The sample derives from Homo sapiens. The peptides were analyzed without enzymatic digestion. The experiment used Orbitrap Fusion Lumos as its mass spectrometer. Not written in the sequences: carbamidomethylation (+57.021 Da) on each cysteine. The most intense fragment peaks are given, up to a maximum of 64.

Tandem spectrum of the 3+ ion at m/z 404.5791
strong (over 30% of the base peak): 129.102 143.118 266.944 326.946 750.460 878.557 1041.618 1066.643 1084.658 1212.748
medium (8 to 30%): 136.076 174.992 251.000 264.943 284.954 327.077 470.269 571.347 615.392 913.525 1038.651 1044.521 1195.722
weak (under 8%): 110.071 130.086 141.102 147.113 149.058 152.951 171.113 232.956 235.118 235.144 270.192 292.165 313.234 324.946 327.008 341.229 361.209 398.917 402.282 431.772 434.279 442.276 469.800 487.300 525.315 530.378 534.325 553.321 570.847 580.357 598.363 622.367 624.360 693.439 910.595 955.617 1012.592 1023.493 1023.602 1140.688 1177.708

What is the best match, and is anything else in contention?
{"AVYKGYKVRK": "secure"}

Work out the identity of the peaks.
129.102	y1-H2O
130.086	y1-NH3
136.076	immonium Y
143.118	a2
147.113	y1
171.113	b2
402.282	y3
530.378	y4
570.847	y9²⁺
693.439	y5
750.460	y6
878.557	y7
1041.618	y8
1140.688	y9
Probably co-isolated: RLAEKLRAQK, 3+, precursor 404.92. Ions: b2 270.192, b3 341.229, b4 470.269, b5 598.363, y5 615.392, b9 1066.643